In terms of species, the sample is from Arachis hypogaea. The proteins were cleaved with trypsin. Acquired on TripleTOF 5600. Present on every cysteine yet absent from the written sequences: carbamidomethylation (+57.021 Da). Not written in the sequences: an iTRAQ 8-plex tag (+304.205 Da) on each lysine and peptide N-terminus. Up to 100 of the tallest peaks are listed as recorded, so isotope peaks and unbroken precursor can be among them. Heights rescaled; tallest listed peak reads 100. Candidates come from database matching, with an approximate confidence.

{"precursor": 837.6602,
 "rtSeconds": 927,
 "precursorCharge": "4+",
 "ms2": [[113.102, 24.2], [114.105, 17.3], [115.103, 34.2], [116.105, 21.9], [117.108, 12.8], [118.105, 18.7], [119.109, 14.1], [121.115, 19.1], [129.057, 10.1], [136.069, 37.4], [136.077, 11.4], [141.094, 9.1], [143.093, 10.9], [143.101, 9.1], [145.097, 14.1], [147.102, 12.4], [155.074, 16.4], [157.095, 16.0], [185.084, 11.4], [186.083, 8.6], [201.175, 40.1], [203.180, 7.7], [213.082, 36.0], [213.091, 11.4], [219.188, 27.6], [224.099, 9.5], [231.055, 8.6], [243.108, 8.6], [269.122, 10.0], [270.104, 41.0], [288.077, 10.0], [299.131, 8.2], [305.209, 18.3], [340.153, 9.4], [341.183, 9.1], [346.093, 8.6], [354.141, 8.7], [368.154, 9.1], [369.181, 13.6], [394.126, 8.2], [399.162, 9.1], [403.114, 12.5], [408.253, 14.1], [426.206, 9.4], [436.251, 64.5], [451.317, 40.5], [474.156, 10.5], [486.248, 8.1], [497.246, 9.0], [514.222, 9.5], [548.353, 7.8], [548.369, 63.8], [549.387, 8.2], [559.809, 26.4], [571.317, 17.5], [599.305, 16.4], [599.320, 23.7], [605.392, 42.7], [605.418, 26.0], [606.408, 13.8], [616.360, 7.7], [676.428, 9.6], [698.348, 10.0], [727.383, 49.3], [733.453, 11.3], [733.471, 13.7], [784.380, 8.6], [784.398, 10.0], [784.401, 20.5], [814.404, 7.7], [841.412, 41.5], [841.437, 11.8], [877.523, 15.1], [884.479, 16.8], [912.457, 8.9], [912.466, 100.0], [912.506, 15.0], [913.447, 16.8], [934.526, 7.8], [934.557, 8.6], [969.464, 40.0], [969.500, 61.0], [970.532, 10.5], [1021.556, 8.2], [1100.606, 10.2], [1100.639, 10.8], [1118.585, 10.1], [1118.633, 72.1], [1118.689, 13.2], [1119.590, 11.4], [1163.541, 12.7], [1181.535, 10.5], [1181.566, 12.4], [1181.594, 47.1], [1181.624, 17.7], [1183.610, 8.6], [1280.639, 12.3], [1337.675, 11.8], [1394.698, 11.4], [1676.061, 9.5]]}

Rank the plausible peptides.
- MYQGGAGPDVGGAGAGDDDYAPSGGSGAGPK - 0.99

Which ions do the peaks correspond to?
451.317 is y1, 548.369 is y2, 605.392 is y3, 676.428 is y4, 733.453 is y5, 934.526 is y8, 1021.556 is y9, 559.809 is y10^2+, 436.251 is b1, 599.320 is b2, 727.383 is b3, 784.398 is b4, 841.412 is b5, 912.457 is b6, 969.464 is b7, 1181.566 is b9, 1280.639 is b10, 1100.606 is y10-H2O, 1181.535 is y24-NH3^2+, 1163.541 is b9-H2O, 408.253 is a1, 571.317 is a2, 243.108 is int(QGG), 394.126 is int(DDY), 136.077 is Imm-Y, 113.102 is reporter ion, 114.105 is reporter ion, 115.103 is reporter ion, 116.105 is reporter ion, 117.108 is reporter ion, 118.105 is reporter ion, 119.109 is reporter ion, 121.115 is reporter ion

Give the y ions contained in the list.
y1, y2, y3, y4, y5, y8, y9 and y10.

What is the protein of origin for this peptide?
Heat shock cognate 70 kDa protein (Ahy_A06g027863, A0A445CQ19), residues 485 to 515.